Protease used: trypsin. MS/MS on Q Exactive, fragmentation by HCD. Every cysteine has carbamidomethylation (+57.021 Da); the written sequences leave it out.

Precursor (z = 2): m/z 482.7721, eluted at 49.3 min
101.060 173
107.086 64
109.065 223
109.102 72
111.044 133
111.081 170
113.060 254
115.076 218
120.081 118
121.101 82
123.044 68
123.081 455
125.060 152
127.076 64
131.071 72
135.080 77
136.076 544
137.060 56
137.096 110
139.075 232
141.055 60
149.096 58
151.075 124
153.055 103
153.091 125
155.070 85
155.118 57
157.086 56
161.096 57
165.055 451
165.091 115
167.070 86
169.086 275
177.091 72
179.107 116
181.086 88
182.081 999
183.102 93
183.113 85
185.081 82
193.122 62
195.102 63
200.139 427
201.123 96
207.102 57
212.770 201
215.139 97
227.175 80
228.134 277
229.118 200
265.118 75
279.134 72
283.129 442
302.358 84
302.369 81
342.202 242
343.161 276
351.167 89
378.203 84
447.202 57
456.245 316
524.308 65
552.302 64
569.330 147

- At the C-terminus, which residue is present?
  Tyrosine [Y].

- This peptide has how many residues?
  Length: 8 residues.

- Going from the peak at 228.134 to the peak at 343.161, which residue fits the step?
  Measured gap 115.027 versus residue mass 115.027: a match to aspartate (D).

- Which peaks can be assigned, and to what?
  182.081 y1, 283.129 y2, 228.134 b2, 343.161 b3, 456.245 b4, 569.330 b5, 265.118 y2-18, 378.203 y3-18, 552.302 b5-17, 200.139 a2, 342.202 int(IDL), 136.076 Imm-Y

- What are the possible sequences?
  NIDLLLTY (prob. 0.99)

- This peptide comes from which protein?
  Porin family protein (JBJ86_13455, A0AAN5T1Q9), residues 178 to 185; the same sequence is also encoded elsewhere (other genes: 3).

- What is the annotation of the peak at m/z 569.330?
  The ion b5 accounts for m/z 569.330: the first 5 residues (NIDLL), charge 1+.